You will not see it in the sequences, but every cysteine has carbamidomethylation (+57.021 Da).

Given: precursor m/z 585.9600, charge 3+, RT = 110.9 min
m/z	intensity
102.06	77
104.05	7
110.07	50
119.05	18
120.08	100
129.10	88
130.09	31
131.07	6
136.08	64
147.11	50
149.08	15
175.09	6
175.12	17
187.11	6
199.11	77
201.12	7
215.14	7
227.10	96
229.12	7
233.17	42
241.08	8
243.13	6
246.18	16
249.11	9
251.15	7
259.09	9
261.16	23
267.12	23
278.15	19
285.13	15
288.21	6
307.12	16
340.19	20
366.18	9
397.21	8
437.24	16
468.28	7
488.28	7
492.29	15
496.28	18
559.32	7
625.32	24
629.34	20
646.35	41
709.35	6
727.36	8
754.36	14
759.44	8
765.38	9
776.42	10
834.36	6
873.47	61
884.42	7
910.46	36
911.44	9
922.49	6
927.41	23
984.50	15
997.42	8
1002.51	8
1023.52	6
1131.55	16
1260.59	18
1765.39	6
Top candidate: PELGVEEEPFHTIMK
Certainty: very high
Next best: none
PTMs: none
Theoretical neutral mass: 1754.8549 Da
Matched intensity: 66%
Backbone bonds with an ion: 12 of 14
Organism: Homo sapiens
Neutral mass: 1754.858 Da
Identified fragments: 102.06 Imm-E, 104.05 Imm-M, 110.07 Imm-H, 120.08 Imm-F, 129.10 y1-H2O, 130.09 y1-NH3, 147.11 y1, 199.11 a2, 201.12 int VE-CO, 215.14 int TI, 227.10 b2, 229.12 int VE, 241.08 int EE-H2O, 243.13 int EL, 259.09 int EE, 278.15 y2, 285.13 int FH, 340.19 b3, 397.21 b4, 437.24 y7²⁺, 468.28 a5, 492.29 y4, 496.28 b5, 625.32 b6, 629.34 y5, 727.36 int PFHTIM, 765.38 y13²⁺, 776.42 y6, 873.47 y7, 984.50 y8-H2O, 1002.51 y8, 1131.55 y9, 1260.59 y10

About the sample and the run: The sample comes from Homo sapiens. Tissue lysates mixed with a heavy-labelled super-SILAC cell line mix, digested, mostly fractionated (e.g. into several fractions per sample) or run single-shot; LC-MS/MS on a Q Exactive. Sample conditions: material: cell line. These are HCD spectra.